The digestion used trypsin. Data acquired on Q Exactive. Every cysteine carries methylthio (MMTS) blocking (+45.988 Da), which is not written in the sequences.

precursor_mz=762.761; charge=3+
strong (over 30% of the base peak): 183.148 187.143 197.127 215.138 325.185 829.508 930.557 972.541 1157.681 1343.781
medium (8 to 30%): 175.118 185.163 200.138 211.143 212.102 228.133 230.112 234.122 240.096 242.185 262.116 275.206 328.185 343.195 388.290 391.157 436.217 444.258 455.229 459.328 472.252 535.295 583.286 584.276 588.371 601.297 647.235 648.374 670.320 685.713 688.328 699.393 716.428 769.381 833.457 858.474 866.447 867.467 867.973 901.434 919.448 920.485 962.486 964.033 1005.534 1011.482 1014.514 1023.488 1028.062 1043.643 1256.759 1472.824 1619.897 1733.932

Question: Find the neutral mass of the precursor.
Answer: In daltons, 2285.261, from (m/z − 1.00728) × 3.

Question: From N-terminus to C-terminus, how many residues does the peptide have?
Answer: It has 20 residues.

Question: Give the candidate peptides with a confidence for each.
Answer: LTQPINFESVNITLQEALKK 99%

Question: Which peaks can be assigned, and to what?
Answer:
* 275.206 = y2
* 388.290 = y3
* 459.328 = y4
* 588.371 = y5
* 716.428 = y6
* 829.508 = y7
* 930.557 = y8
* 1043.643 = y9
* 1157.681 = y10
* 1256.759 = y11
* 1343.781 = y12
* 1472.824 = y13
* 1619.897 = y14
* 1733.932 = y15
* 867.467 = y15(2+)
* 972.541 = y17(2+)
* 215.138 = b2
* 343.195 = b3
* 699.393 = y6-NH3
* 858.474 = y15-H2O(2+)
* 964.033 = y17-NH3(2+)
* 1028.062 = y18-NH3(2+)
* 197.127 = b2-H2O
* 325.185 = b3-H2O
* 187.143 = a2
* 183.148 = int. PI-CO
* 200.138 = int. IN-CO
* 211.143 = int. PI
* 212.102 = int. TQ-H2O
* 228.133 = int. IN
* 230.112 = int. TQ
* 234.122 = int. NF-CO
* 242.185 = int. LK
* 262.116 = int. NF
* 391.157 = int. NFE
* 472.252 = int. PINF
* 601.297 = int. PINFE
* 688.328 = int. PINFES
* 867.973 = y15(2+) M+1

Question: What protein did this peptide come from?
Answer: Ubiquitin carboxyl-terminal hydrolase 15 (UBP15, P50101), residues 663 to 682.

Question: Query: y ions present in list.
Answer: y2, y3, y4, y5, y6, y7, y8, y9, y10, y11, y12, y13, y14, y15 and y17.